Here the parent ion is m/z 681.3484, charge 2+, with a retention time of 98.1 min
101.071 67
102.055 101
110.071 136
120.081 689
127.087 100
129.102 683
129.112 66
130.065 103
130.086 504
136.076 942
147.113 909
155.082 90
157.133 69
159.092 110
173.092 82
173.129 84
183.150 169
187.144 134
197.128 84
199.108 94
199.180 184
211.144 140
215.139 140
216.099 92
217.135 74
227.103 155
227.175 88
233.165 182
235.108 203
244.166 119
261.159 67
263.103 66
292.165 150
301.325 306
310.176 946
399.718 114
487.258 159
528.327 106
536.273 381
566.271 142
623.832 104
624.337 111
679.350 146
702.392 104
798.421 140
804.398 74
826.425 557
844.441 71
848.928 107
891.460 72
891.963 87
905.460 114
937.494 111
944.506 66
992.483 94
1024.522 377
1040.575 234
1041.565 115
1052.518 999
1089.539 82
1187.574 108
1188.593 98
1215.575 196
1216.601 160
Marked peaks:
147.113 → y1
310.176 → y2
536.273 → y4
623.832 → y9++
263.103 → b2
566.271 → b4
679.350 → b5
826.425 → b6
1052.518 → b8
1215.575 → b9
129.102 → y1-H2O
130.086 → y1-NH3
292.165 → y2-H2O
905.460 → b7-H2O
235.108 → a2
1024.522 → a8
199.108 → PE-CO internal
227.103 → PE internal
233.165 → LF-CO internal
261.159 → LF internal
487.258 → LFPE internal
102.055 → imm E
120.081 → imm F
129.112 → imm R
136.076 → imm Y
624.337 → y9++ isotope
Rank 1: DFFRLFPEYK
Certainty: near certain, 99%
Lower-ranked matches: none
Formula: C68H92N14O16
Calculated monoisotopic mass: 1360.6816 Da
Precursor mass error: +0.5 ppm
Share of listed intensity explained: 68%
Species: Mus musculus
Observed mass: 1360.682 Da
Order taken from the database: F3-R4, P7-E8

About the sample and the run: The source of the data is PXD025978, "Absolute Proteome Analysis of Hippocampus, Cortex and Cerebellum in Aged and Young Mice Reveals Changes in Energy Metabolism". Species: Mus musculus. Sample details: strain: C57BL/10J; extract: SDS lysate, MED FASP LysC and trypsin digest. Digestion was done with trypsin. Note that the data were acquired on Q Exactive HF with HCD fragmentation.